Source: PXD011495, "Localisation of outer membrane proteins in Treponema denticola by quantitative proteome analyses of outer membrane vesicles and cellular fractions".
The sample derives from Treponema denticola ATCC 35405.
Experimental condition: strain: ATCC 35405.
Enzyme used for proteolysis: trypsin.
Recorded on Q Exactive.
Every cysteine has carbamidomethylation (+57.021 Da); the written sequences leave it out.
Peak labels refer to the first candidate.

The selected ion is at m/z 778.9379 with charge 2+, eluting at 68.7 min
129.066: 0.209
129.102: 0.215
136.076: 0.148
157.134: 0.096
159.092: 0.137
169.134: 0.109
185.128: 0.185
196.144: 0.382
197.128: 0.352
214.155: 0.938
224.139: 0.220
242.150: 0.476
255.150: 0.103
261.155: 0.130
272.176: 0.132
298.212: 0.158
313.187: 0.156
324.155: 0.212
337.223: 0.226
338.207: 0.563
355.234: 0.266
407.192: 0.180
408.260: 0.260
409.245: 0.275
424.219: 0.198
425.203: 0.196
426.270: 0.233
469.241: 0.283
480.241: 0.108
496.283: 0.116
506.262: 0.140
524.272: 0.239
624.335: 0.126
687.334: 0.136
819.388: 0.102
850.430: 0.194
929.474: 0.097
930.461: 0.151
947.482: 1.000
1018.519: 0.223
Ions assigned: 261.155: y2 +NK | 424.219: y3 +Y | 624.335: y5 +TV | 850.430: y7 +PE | 947.482: y8 +P | 1018.519: y9 +A | 242.150: b2 +QI | 355.234: b3 +L | 426.270: b4 +A | 129.102: y1-H2O | 407.192: y3-NH3 | 506.262: y4-NH3 | 929.474: y8-H2O | 930.461: y8-NH3 | 224.139: b2-H2O | 337.223: b3-H2O | 338.207: b3-NH3 | 408.260: b4-H2O | 409.245: b4-NH3 | 214.155: a2 | 157.134: LA-CO internal | 185.128: LA internal | 298.212: ILA internal | 324.155: PPE internal | 425.203: PPET internal | 524.272: PPETV internal | 687.334: PPETVY internal | 136.076: imm Y
Peptide call: QILAIAPPETVYNK - secure, 99%
Calculated monoisotopic mass: 1555.8610 Da; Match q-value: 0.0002; Protein: Ankyrin repeat protein (TDE_2693, Q73J83); Location: 179-192; Measured neutral mass: 1555.861 Da